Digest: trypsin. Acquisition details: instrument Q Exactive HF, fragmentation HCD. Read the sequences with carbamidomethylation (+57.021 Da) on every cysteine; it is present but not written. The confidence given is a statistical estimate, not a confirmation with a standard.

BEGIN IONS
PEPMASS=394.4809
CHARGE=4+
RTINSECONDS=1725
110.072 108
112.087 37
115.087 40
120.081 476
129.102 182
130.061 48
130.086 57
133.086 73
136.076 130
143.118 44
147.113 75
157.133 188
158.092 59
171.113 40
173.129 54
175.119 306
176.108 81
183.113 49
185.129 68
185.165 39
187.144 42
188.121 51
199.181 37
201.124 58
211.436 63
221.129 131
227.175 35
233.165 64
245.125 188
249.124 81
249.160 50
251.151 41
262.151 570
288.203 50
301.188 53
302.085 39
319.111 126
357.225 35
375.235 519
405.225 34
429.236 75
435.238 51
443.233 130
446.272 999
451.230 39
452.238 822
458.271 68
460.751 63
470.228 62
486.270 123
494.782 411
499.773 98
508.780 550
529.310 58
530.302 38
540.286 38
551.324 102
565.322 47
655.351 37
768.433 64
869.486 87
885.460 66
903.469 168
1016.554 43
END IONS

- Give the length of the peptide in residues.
  14 residues in total.

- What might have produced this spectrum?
  FTRKPTGDILAISR
P(correct): 0.99
Competing matches: none found

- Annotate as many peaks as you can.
  imm. R-NH3 112.087 | imm. F 120.081 | int. LA-CO 157.133 | y(1)-NH3 158.092 | int. IS-CO 173.129 | y(1) 175.119 | int. IS-H2O 183.113 | int. LA 185.129 | y(3)++ 188.121 | int. IL-CO 199.181 | int. IS 201.124 | a(2) 221.129 | int. IL 227.175 | y(2)-NH3 245.125 | b(2) 249.124 | y(2) 262.151 | y(3)-H2O 357.225 | y(3) 375.235 | b(3) 405.225 | b(8)-H2O++ 443.233 | y(4) 446.272 | b(8)++ 452.238 | b(9)-H2O++ 499.773 | b(9)++ 508.780 | b(10)++ 565.322 | b(8)-H2O 885.460 | b(8) 903.469 | b(9) 1016.554